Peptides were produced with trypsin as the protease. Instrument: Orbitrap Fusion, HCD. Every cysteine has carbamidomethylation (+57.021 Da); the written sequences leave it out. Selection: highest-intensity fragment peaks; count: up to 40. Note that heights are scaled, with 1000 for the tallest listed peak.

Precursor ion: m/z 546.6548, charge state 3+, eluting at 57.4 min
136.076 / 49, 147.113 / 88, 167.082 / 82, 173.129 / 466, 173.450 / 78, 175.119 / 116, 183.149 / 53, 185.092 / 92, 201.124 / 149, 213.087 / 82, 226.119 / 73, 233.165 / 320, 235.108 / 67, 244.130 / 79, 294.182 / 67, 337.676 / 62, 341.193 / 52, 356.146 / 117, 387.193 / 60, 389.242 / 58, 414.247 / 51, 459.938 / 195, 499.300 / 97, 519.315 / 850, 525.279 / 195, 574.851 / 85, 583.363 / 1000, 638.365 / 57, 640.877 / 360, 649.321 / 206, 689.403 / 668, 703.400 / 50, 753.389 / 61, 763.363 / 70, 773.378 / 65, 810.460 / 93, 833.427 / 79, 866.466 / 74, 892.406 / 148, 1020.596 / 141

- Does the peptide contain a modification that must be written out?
  None to report.

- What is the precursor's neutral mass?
  By the relation M = (m/z − 1.00728) × 3, M is 1636.943 Da.

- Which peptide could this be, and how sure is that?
  IFPDKPITARPAGVR
Certainty: confident, 99%

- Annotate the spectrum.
  175.119 → y1
185.092 → int. PD-CO
213.087 → int. PD
226.119 → int. PAG
233.165 → a2
244.130 → int. DK
414.247 → y8++
459.938 → y13+++
499.300 → y5
519.315 → y10++
574.851 → y11-NH3++
583.363 → y11++
640.877 → y12++
689.403 → y13++
810.460 → y8-NH3
1020.596 → y10-NH3